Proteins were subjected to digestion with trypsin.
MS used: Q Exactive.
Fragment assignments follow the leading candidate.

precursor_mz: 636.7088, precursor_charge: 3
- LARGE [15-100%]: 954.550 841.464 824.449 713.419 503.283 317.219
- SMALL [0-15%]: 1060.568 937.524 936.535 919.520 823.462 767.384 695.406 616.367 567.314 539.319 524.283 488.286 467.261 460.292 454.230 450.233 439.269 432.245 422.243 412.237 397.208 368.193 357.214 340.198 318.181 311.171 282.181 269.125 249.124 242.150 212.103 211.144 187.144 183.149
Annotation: y3 = 317.219, y4 = 432.245, y5 = 503.283, y6 = 616.367, y7 = 713.419, y7++ = 357.214, b3 = 269.125, b4 = 368.193, b5 = 467.261, b6 = 524.283, b9 = 841.464, y7-H2O = 695.406, y8-NH3 = 824.449, y8-H2O++ = 412.237, b5-NH3 = 450.233, b10-H2O = 936.535, a4 = 340.198, a5 = 439.269, prec++ = 954.550, int(PL-CO) = 183.149, int(PL) = 211.144, int(PN) = 212.103, int(LQ) = 242.150, int(PLA) = 282.181, int(PNV) = 311.171, int(GIF) = 318.181, int(PLAD) = 397.208, int(PLADG) = 454.230, int(PLADGL) = 567.314
Match: GPNVVGIFGLLQPLADGLK, 0.50; alternatively GPNVVGLFGLLQPLADGLK, 0.50
Neutral mass: 1907.105 Da